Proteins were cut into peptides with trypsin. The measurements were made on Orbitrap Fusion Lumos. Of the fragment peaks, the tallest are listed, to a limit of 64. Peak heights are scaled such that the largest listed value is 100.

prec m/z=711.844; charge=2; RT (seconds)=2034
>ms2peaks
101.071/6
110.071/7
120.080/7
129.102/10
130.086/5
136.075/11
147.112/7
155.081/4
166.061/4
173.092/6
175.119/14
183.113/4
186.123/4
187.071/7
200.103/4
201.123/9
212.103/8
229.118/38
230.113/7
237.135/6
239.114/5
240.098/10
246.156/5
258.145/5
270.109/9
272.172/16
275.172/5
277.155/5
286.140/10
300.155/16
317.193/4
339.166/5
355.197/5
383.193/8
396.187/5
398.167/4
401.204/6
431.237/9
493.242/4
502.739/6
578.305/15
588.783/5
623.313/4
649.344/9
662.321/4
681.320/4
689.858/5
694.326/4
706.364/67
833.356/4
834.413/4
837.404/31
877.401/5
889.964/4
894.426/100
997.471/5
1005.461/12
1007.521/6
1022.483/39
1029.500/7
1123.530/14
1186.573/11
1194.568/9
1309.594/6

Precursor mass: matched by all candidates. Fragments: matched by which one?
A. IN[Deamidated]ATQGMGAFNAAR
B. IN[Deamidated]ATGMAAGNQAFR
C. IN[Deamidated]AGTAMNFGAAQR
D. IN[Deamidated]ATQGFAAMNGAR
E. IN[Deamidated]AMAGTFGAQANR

A = IN[Deamidated]ATQGMGAFNAAR. Matched b and y ion counts: 16 for A, 9 for B, 8 for C, 11 for D and 6 for E.

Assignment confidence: secure
Marked peaks: y1 = 175.119, y2 = 246.156, y3 = 317.193, y4 = 431.237, y5 = 578.305, y6 = 649.344, y7 = 706.364, y8 = 837.404, y9 = 894.426, y10 = 1022.483, y11 = 1123.530, y12 = 1194.568, y13 = 1309.594, b2 = 229.118, b3 = 300.155, b4 = 401.204, y9-NH3 = 877.401, y10-NH3 = 1005.461, y12-H2O(2+) = 588.783, b4-H2O = 383.193, a2 = 201.123, int. AT-H2O = 155.081, int. AT = 173.092, int. N[Deamidated]A = 187.071, int. TQ-H2O = 212.103, int. TQ = 230.113, imm(Q) = 101.071, imm(F) = 120.080